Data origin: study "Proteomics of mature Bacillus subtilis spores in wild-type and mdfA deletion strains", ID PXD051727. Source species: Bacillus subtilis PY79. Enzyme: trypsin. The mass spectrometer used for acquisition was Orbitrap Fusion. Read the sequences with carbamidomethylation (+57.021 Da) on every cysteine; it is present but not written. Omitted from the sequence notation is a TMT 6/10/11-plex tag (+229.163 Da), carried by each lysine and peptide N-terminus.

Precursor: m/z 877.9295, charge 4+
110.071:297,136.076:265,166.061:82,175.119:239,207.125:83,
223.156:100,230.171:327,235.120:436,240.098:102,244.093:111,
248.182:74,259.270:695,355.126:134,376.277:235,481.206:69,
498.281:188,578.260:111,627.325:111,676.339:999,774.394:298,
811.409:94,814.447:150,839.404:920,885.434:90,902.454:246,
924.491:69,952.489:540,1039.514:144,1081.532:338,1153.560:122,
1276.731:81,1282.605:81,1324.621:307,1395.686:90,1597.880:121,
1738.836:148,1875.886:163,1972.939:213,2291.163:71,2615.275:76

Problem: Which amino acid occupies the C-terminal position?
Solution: The residue is arginine (R).

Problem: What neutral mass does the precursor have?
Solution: 3507.689 Da, which is the difference m/z − 1.00728 multiplied by 4.

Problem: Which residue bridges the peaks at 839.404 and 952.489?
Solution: The gap comes to 113.085. The residue that fits is leucine or isoleucine (L/I), residue mass 113.084.

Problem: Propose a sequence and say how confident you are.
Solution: TTEDYIEQDVLPHIDDIENHQFEHSVR (prob. 99%)

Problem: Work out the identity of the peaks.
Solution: 175.119 = y1+, 498.281 = y4+, 627.325 = y5+, 774.394 = y6+, 902.454 = y7+, 1039.514 = y8+, 1153.560 = y9+, 1282.605 = y10+, 1395.686 = y11+, 1738.836 = y14+, 1875.886 = y15+, 1972.939 = y16+, 676.339 = b4+, 839.404 = b5+, 952.489 = b6+, 1081.532 = b7+, 1324.621 = b9+, 885.434 = y7-NH3+, 811.409 = a5+, 924.491 = a6+, 207.125 = int(PH-CO), 235.120 = int(PH), 244.093 = int(QD), 481.206 = int(HIDD), 578.260 = int(PHIDD), 110.071 = Imm-H, 136.076 = Imm-Y, 230.171 = tag ion

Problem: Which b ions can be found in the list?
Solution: b4, b5, b6, b7 and b9.

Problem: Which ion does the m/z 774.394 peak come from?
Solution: Peak at m/z 774.394, assigned y6+: the last 6 residues (FEHSVR), charge 1+.

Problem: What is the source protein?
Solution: Probable acyl-CoA dehydrogenase (fadE, O32176), residues 40 to 66.

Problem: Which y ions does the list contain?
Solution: y1, y4, y5, y6, y7, y8, y9, y10, y11, y14, y15 and y16.